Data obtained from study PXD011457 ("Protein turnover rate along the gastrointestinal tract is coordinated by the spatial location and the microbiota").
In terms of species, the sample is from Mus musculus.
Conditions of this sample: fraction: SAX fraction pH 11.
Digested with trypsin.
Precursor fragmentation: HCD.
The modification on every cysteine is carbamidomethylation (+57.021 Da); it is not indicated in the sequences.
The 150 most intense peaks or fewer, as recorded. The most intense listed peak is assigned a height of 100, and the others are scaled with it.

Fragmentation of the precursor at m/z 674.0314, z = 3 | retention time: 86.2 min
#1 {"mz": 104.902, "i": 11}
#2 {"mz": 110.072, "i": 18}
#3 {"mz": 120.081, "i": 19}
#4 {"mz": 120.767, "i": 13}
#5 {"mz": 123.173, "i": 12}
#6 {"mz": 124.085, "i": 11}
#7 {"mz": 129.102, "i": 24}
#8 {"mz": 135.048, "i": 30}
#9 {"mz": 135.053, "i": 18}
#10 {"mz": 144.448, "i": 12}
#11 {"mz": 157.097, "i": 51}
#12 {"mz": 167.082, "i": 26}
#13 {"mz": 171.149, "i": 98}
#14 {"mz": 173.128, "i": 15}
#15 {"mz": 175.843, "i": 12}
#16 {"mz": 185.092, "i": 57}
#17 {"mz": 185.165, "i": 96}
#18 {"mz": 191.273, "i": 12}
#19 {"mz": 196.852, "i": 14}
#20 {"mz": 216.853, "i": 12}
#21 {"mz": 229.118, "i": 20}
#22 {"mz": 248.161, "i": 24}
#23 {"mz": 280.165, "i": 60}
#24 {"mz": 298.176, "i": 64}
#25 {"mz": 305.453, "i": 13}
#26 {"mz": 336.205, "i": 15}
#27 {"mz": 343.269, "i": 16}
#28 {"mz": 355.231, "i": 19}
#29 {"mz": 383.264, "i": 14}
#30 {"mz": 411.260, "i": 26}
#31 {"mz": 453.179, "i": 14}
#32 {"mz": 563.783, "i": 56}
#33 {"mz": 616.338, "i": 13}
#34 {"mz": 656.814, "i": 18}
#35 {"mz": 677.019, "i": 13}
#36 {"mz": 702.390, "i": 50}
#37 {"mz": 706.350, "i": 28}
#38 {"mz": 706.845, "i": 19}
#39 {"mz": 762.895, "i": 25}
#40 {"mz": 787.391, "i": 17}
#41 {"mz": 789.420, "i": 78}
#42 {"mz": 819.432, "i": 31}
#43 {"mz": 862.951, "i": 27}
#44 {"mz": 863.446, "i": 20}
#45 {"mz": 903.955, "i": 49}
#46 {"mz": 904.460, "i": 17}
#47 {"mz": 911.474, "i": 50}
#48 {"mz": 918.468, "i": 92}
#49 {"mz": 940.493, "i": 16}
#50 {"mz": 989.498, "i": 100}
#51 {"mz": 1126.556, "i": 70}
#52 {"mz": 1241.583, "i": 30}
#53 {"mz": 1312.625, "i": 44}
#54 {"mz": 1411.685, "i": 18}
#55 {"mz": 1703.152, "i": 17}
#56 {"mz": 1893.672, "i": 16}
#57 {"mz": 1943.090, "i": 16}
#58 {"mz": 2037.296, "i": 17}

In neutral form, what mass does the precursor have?
2019.072 Da, from (m/z − 1.00728) × 3.

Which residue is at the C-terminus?
Glycine (G)

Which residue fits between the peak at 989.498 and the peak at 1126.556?
The gap equals 137.058 and corresponds to histidine (H), which has a residue mass of 137.059.

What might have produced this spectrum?
VVPSLLVADHAESSAVRGGVG [confident]

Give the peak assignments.
immonium H = 110.07, y2-H2O = 157.10, internal PS-H2O = 167.08, a2 = 171.15, internal PS = 185.09, internal PSL-H2O = 280.17, internal PSL = 298.18, internal PSLL = 411.26, y12 2+ = 563.78, b12 2+ = 616.34, y14 2+ = 656.81, y8 = 702.39, y15 2+ = 706.35, y16 2+ = 762.90, y9 = 789.42, y17 2+ = 819.43, y18 2+ = 862.95, y18 2+ isotope = 863.45, y19 2+ = 911.47, y10 = 918.47, y11 = 989.50, y12 = 1126.56, y13 = 1241.58, y14 = 1312.63, y15 = 1411.69